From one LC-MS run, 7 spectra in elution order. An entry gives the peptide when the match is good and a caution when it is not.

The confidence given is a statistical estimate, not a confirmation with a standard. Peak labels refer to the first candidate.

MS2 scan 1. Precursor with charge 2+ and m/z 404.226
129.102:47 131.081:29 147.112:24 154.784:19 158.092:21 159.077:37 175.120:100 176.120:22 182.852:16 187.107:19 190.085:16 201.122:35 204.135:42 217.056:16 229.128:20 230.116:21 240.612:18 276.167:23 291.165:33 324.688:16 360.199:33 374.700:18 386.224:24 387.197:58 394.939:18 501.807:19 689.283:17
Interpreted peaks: -
Candidates, best first: unidentified

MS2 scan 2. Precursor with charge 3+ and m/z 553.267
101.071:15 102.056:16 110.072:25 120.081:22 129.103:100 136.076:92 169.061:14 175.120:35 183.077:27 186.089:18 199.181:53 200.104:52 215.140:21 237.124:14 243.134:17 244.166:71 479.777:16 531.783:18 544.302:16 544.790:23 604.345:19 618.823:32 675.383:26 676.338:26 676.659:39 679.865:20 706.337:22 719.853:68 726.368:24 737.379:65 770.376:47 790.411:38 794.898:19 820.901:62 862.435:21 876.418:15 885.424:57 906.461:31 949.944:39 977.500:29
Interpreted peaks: -
Candidates, best first: unassigned

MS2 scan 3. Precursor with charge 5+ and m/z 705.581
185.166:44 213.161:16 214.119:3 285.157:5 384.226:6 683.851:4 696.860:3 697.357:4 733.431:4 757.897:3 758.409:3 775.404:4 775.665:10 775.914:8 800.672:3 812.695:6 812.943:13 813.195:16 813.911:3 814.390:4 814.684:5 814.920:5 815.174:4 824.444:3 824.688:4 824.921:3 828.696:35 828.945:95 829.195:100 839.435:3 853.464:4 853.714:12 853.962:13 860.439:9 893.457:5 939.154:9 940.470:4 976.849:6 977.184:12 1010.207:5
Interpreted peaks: -
Candidates, best first: not identified

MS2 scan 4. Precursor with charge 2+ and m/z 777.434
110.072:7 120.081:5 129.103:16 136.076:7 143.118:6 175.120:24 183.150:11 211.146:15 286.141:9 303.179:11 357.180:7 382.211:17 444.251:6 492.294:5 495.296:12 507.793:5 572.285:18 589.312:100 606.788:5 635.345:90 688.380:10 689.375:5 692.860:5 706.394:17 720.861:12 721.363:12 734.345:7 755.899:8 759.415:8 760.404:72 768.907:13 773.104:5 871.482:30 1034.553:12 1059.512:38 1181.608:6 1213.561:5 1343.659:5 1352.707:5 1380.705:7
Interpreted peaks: -
Candidates, best first: unidentified

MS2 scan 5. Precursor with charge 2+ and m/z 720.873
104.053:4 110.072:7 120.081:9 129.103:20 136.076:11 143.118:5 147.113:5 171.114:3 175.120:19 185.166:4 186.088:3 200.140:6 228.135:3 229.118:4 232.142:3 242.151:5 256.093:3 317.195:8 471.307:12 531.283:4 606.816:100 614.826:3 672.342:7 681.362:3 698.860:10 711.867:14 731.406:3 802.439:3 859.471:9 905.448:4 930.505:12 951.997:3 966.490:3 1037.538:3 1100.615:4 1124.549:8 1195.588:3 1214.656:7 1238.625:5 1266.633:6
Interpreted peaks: -
Candidates, best first: no confident match

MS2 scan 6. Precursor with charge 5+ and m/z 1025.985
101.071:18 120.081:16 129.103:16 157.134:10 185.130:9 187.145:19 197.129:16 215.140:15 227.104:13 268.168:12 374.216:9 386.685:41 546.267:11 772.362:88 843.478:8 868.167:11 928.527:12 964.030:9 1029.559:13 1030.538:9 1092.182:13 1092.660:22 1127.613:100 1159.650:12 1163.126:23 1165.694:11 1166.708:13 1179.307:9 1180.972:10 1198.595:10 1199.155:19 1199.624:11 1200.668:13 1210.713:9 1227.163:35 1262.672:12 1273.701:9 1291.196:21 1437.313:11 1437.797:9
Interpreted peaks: -
Candidates, best first: not identified

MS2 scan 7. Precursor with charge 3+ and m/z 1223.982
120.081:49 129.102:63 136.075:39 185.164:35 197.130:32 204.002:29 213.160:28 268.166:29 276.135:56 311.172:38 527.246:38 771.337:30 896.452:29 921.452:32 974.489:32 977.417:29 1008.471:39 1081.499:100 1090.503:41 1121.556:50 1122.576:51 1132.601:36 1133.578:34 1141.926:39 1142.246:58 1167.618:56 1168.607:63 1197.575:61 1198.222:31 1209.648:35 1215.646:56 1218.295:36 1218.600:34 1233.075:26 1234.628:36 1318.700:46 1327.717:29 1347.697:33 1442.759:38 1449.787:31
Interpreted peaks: -
Candidates, best first: not identified

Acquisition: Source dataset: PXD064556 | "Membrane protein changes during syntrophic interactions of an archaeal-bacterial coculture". Species listed for the study: Nitratidesulfovibrio vulgaris str. Hildenborough and Methanococcus maripaludis S2. Sample details: material: whole cells; medium: CCMA medium, anaerobic, 37 °C; time: stationary phase. The proteins underwent trypsin digestion. Fragmentation was carried out by HCD, with Orbitrap Exploris 480 as the instrument.